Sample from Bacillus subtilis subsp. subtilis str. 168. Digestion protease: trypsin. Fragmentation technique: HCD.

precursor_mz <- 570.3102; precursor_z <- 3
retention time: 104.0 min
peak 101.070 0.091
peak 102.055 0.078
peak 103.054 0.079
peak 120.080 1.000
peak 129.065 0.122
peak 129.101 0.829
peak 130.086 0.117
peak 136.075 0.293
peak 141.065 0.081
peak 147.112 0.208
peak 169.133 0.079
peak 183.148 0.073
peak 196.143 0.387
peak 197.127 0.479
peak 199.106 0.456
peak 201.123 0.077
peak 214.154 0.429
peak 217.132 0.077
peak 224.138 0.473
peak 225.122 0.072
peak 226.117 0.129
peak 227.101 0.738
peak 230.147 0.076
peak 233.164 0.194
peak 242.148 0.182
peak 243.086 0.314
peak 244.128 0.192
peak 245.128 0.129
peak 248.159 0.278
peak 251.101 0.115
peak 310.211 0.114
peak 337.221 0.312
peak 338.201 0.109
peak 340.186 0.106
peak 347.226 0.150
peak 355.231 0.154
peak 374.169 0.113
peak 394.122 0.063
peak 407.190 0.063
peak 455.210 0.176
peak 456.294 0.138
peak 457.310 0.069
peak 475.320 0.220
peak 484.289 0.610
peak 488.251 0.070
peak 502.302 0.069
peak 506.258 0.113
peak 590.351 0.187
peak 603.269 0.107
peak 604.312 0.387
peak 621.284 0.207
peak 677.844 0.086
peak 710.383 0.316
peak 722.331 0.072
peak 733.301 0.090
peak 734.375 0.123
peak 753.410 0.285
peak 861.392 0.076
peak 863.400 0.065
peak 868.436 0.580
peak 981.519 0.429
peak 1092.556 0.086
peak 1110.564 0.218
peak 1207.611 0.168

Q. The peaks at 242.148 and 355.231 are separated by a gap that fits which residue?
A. The step is 113.083; leucine or isoleucine (L/I) has residue mass 113.084 and matches it.

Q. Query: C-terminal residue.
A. Residue: lysine (K).

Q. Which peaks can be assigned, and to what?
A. a1 at 101.070, imm. E at 102.055, imm. F at 120.080, y1-H2O at 129.101, y1-NH3 at 130.086, imm. Y at 136.075, y1 at 147.112, int(PE-CO) at 199.106, int(VT) at 201.123, a2 at 214.154, int(FP-CO) at 217.132, b2-H2O at 224.138, b2-NH3 at 225.122, int(PE) at 227.101, y2-H2O at 230.147, b2 at 242.148, int(DK) at 244.128, int(FP) at 245.128, y2 at 248.159, b3-H2O at 337.221, int(PEI) at 340.186, y3 at 347.226, b3 at 355.231, int(FPE) at 374.169, int(DYD) at 394.122, int(YDK) at 407.190, int(PEID) at 455.210, y4-H2O at 457.310, y4 at 475.320, b4-H2O at 484.289, b4 at 502.302, int(YDKV) at 506.258, y5 at 590.351, y10++ at 604.312, y11++ at 677.844, b6-H2O at 710.383, int(PEIDYD) at 733.301, y6 at 753.410, y7 at 868.436, y8 at 981.519, y9-H2O at 1092.556, y9 at 1110.564, y10 at 1207.611

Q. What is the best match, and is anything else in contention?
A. QLIFPEIDYDKVTK (confidence 99%)

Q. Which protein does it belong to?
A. Large ribosomal subunit protein uL5 (rplE, P12877), residues 135 to 148.

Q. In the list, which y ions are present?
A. y1, y2, y3, y4, y5, y6, y7, y8, y9, y10 and y11.